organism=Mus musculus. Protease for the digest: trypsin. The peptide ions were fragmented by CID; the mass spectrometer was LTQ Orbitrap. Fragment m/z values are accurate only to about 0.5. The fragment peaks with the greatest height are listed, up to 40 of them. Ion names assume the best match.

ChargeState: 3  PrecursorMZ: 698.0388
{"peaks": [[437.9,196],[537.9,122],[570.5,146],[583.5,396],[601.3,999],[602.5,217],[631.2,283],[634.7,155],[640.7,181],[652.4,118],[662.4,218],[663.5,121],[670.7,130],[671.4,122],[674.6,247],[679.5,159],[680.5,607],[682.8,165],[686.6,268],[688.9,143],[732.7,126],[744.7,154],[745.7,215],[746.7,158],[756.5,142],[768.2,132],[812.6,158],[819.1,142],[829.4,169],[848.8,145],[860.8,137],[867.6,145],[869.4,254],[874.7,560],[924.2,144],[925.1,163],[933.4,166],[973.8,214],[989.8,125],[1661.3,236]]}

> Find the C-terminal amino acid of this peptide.
K (lysine).

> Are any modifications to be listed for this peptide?
Yes, list carbamidomethylation on C11.

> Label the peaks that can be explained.
874.7 = y7 | 437.9 = y7++ | 537.9 = y9++ +TV | 631.2 = y10++ +W | 674.6 = y11++ +S | 812.6 = y13++ +LY | 869.4 = y14++ +L | 745.7 = b6 | 924.2 = b15++ | 583.5 = y5-H2O | 601.3 = y5 or b10-H2O++ | 973.8 = y8 or b16++

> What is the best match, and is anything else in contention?
- ILELLYSWTVC(cam)LPEEVK | very strong

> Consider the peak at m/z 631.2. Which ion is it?
m/z: 631.2 | Ion: y10++ | Description: the last 10 residues (WTVCLPEEVK), charge 2+

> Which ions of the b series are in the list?
b6 and b15.

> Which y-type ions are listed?
y7, y9, y10, y11, y13 and y14.